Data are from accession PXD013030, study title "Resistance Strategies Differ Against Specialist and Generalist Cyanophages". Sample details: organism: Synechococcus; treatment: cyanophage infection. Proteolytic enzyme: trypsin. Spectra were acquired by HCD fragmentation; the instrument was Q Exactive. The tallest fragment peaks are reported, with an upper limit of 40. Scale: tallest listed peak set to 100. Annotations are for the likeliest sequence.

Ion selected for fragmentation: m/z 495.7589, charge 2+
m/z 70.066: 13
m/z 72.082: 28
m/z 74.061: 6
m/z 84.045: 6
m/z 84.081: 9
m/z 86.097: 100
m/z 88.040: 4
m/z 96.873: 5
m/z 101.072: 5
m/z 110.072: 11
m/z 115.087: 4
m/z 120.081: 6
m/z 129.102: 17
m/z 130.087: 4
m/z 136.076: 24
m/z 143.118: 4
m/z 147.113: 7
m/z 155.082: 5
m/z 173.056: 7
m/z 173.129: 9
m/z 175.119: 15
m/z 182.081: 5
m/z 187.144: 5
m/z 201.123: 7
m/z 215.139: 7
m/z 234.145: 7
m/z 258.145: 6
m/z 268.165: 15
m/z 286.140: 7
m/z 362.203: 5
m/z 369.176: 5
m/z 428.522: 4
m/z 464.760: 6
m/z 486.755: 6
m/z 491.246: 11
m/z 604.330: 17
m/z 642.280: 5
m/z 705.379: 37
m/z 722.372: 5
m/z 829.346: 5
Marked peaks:
mz,ion
147.11,y(1) +K
234.15,y(2) +S
362.20,y(3) +Q
491.25,y(4) +E
604.33,y(5) +L
705.38,y(6) +T
173.06,b(2) +DG
286.14,b(3) +L
129.10,y(1)-H2O
130.09,y(1)-NH3
369.18,b(4)-H2O
88.04,a(1)
258.15,a(3)
486.76,precursor-H2O++
187.14,internal LT-CO
215.14,internal LT
74.06,immonium T
84.05,immonium E-H2O
84.08,immonium K-NH3
86.10,immonium L/I
101.07,immonium Q
Proposed sequence: DGLTLEQSK, near certain
Elemental formula: C41H71N11O17 | Calculated mass: 989.5029 Da | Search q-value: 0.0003 | Measured neutral mass: 989.503 Da